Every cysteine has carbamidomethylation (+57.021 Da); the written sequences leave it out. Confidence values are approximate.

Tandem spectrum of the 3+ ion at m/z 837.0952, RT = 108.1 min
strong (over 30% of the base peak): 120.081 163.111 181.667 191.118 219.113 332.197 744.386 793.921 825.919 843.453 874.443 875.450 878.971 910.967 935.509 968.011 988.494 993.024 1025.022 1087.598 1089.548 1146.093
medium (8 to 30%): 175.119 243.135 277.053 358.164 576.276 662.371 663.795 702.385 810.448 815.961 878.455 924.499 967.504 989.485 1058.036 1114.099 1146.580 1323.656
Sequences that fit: no reliable match

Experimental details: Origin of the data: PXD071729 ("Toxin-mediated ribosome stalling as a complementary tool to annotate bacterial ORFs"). Sample from Mycobacterium tuberculosis H37Rv. Protease used: trypsin. For these measurements the instrument was Orbitrap Eclipse.